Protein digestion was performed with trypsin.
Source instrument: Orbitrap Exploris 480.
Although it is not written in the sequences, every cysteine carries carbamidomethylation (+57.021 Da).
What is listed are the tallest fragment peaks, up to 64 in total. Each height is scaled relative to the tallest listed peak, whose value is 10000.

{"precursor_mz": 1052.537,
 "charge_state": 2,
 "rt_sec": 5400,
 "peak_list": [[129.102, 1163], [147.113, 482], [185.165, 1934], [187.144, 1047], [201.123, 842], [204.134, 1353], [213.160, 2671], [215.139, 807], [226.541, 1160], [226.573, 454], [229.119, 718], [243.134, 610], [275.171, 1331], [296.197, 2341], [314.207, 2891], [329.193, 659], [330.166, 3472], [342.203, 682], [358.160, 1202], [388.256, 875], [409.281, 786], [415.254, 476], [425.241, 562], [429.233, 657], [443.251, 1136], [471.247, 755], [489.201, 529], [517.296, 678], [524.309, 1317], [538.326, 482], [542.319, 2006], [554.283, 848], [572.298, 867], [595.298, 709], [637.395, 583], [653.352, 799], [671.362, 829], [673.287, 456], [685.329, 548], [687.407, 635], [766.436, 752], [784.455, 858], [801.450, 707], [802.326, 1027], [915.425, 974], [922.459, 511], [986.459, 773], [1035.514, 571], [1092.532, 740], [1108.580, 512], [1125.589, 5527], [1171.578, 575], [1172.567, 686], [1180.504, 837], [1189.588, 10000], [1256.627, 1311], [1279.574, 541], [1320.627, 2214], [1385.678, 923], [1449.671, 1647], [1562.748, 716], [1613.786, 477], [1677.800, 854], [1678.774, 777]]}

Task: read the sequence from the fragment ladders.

The neutral mass calculated from the precursor m/z 1052.537 and charge 2+ is 2103.059 Da.

Stepping through the y ions from the C-terminus, beginning from water plus a proton (19.018):
y1 147.113: +128.095 = K
y2 204.134: +57.021 = G
y3 275.171: +71.037 = A
y4 388.256: +113.085 = L/I
y5 517.296: +129.040 = E
y7 687.407: +170.111 = possibly A + V, or G + L/I
y8 801.450: +114.043 = N
y10 1035.514: +234.064 = possibly M(+15.99) + S
y11 1092.532: +57.018 = G
y12 1189.588: +97.056 = P
y13 1320.627: +131.039 = M
y14 1449.671: +129.044 = E
y15 1562.748: +113.077 = L/I
Last y ion to MH+: 541.32 = a gap that this step does not resolve

b ions read from the N-terminal end; the starting point is a proton (1.007):
b2 213.160: +212.153 = possibly L/I + V
b3 314.207: +101.047 = T
b5 542.319: +228.112 = possibly D + L/I, or E + V, or M + P

Sequence with mass gaps: [212.153 Da]T[228.112 Da]LEMPG[234.064 Da]N[170.111 Da]ELAGK. L is written for L/I.

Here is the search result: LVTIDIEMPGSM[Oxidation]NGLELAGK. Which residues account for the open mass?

212.153 = LV (calculated 212.152)
228.112 = ID (calculated 228.111)
234.064 = SM[Oxidation] (calculated 234.067)
170.111 = GL (calculated 170.106)
Peptide mass: 2103.059 Da (calculated).

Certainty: firm, 99%
Fragment ions: 129.102 y1-18 | 147.113 y1 | 185.165 a2 | 187.144 internal TI-28 | 201.123 internal VT | 204.134 y2 | 213.160 b2 | 215.139 internal TI | 229.119 internal ID | 243.134 internal IE | 275.171 y3 | 296.197 b3-18 | 314.207 b3 | 330.166 internal TID | 342.203 internal IDI | 358.160 internal DIE | 388.256 y4 | 409.281 b4-18 | 429.233 internal VTID | 443.251 internal TIDI | 471.247 internal IDIE | 489.201 internal DIEM | 517.296 y5 | 524.309 b5-18 | 542.319 b5 | 595.298 y12^2 | 637.395 b6-18 | 687.407 y7 | 766.436 b7-18 | 801.450 y8 | 1035.514 y10 | 1092.532 y11 | 1125.589 y12-64 | 1171.578 y12-18 | 1172.567 y12-17 | 1189.588 y12 | 1256.627 y13-64 | 1320.627 y13 | 1385.678 y14-64 | 1449.671 y14 | 1562.748 y15 | 1613.786 y16-64